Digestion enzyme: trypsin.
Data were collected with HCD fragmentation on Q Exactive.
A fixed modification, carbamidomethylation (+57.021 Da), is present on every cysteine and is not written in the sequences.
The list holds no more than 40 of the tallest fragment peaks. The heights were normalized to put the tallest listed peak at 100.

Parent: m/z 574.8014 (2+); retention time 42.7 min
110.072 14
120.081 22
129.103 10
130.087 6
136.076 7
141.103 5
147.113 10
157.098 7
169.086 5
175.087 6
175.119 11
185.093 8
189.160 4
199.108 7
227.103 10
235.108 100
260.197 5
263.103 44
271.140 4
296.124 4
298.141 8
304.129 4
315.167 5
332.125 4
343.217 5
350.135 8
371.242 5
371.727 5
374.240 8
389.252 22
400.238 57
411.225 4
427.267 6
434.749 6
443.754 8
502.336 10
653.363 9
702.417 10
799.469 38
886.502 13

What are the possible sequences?
DFSPEALK(+114.04)K (confidence 0.99)

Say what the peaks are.
imm(F) = 120.081, y1-H2O = 129.103, y1-NH3 = 130.087, y1 = 147.113, int SP-CO = 157.098, int SP = 185.093, int PE-CO = 199.108, int PE = 227.103, a2 = 235.108, b2 = 263.103, int PEA = 298.141, b3-H2O = 332.125, b3 = 350.135, y2-H2O = 371.242, y2 = 389.252, y6²⁺ = 400.238, int PEAL = 411.225, int ALK(+114.04) = 427.267, y7-H2O²⁺ = 434.749, y7²⁺ = 443.754, y3 = 502.336, int PEALK(+114.04) = 653.363, y5 = 702.417, y6 = 799.469, y7 = 886.502